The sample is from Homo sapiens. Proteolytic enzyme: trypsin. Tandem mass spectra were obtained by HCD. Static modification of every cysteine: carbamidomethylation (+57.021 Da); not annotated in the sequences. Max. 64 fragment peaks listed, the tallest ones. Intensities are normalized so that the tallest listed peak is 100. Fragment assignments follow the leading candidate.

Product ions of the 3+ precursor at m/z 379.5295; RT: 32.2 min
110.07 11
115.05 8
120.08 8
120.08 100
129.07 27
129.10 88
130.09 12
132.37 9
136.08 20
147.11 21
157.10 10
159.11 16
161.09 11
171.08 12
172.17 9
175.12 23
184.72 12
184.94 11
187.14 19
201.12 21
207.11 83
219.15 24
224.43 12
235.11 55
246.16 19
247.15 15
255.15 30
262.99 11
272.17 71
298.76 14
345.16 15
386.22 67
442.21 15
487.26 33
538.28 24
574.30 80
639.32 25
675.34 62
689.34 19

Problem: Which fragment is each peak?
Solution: 175.12 y1, 272.17 y2, 386.22 y3, 487.26 y4, 574.30 y5, 675.34 y6, 129.07 b2, 255.15 y2-17, 345.16 b4-18, 201.12 internal-VT, 207.11 internal-SF-28, 219.15 internal-FV-28, 235.11 internal-SF, 247.15 internal-FV, 120.08 immonium F

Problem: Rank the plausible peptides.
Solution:
- GASFVTSTNPR - 0.99

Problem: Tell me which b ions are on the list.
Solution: b2.

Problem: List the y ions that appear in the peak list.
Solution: y1, y2, y3, y4, y5 and y6.